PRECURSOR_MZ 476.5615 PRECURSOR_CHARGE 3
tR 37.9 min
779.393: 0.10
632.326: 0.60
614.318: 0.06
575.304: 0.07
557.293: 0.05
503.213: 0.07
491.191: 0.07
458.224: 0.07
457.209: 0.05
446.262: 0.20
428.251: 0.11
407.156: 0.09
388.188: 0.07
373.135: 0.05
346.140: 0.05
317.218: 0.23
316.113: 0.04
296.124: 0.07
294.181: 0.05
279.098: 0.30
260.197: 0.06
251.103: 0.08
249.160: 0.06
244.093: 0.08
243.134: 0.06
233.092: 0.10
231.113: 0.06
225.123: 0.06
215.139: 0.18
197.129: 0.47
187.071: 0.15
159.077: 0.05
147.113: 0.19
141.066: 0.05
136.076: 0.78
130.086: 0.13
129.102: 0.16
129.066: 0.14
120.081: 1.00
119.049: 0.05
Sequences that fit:
1. EIYDQFGEEGLK - 99%
PTMs: none
Calculated monoisotopic mass: 1426.6616 Da
Precursor error: +0.7 ppm
Intensity explained: 80%
Precursor neutral mass: 1426.663 Da
Annotation:
120.081,imm. F
136.076,imm. Y
632.326,y6
279.098,internal YD
317.218,y3
446.262,y4
147.113,y1
215.139,a2
129.102,y1-H2O
187.071,internal GE
130.086,y1-NH3
428.251,y4-H2O
779.393,y7
407.156,internal YDQ
251.103,internal YD-CO
244.093,internal DQ
575.304,y5
503.213,b4-H2O
388.188,b3-H2O
225.123,b2-H2O
243.134,b2
614.318,y6-H2O
260.197,y2
557.293,y5-H2O
373.135,internal GEEG
159.077,internal GE-CO
316.113,internal GEE

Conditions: Source species: Homo sapiens. Peptides were generated by digestion with trypsin. The method of fragmentation was HCD.